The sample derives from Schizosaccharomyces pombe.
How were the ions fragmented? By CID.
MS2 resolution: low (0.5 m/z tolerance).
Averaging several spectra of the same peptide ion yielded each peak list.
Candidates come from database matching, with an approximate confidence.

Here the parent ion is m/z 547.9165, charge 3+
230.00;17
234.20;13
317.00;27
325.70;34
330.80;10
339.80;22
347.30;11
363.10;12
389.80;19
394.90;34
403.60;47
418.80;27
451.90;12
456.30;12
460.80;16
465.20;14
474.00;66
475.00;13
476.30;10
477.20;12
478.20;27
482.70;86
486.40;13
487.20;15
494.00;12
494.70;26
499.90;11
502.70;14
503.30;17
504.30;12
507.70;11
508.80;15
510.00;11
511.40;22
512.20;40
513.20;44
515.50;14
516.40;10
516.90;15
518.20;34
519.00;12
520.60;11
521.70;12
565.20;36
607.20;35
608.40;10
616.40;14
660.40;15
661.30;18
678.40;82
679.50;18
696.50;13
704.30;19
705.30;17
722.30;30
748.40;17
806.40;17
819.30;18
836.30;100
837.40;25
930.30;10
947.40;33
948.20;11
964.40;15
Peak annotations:
y7: 836.30
y8(2+): 482.70
b6: 678.40
b7(2+): 403.60
b5: 565.20
y5: 607.20
b9(2+): 518.20
b7-18(2+): 394.90
y6: 722.30
y7(2+): 418.80
y4: 478.20
y7 M+1: 837.40
b6(2+): 339.80
y6-18: 704.30
b6 M+1: 679.50
b6-17: 661.30
y7-17: 819.30
b13(2+) or y13-18(2+): 748.40
b7: 806.40
b8(2+): 460.80
y8: 964.40
y2: 234.20
b4-17: 477.20
b8-18(2+): 451.90
y3: 363.10
Peptide matches:
#1 QHLDAIQNDEDESK (confidence 99%)
Chemical formula: C66H104N20O29
Intensity explained: 53%
Protein match: Mannan polymerase II complex anp1 subunit (anp1, O74745)
Position in protein: 149-162
Species: Schizosaccharomyces pombe
Residues whose order the peaks leave open: Q1-A5, S13-K14